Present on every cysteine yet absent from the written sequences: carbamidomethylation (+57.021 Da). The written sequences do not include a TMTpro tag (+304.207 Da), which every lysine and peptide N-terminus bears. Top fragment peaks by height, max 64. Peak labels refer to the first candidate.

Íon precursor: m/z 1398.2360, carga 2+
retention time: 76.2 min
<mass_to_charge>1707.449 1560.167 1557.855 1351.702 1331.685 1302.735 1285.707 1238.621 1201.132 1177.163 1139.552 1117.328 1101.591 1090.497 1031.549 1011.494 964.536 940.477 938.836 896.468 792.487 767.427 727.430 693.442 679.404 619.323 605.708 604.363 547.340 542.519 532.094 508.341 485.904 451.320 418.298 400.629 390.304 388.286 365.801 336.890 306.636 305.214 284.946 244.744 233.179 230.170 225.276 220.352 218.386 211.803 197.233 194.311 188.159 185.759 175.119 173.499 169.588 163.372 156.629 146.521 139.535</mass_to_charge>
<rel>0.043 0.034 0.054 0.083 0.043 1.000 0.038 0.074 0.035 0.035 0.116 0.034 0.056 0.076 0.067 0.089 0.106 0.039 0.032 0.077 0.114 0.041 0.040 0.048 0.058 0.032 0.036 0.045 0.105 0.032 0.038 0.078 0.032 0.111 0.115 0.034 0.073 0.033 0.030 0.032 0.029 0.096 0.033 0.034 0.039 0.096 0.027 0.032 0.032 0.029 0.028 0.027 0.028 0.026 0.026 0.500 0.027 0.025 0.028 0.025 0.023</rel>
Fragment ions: {"1139.55": "b7", "418.30": "b1", "792.49": "y5", "451.32": "y1", "964.54": "y7", "547.34": "b2", "305.21": "intact tag", "1011.49": "b6", "1351.70": "b9", "508.34": "y2", "896.47": "b5", "1238.62": "b8", "390.30": "a1", "679.40": "y4", "1101.59": "y8", "1557.86": "y12", "604.36": "b3", "1331.69": "y10", "767.43": "b4"}
Top candidate: IEGYEDQVLITEHGDLGNGK (confidence 0.99)
PTMs: only the fixed ones; Calculated monoisotopic mass: 2794.4634 Da; Precursor mass error: -2.1 ppm; Explained intensity: 34%; Bonds covered: 16 of 19; Protein: F-actin-capping protein subunit alpha-2 (Capza2, Q3T1K5); Taxon: Rattus norvegicus; Neutral mass: 2794.457 Da

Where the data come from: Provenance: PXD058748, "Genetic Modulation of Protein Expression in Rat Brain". The sample was prepared from Rattus norvegicus. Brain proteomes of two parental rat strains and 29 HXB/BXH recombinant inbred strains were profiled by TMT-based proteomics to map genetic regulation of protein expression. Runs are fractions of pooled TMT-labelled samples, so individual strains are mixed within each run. The sample: material: whole brain. Proteins were proteolysed with trypsin. Instrument: Orbitrap Fusion, HCD.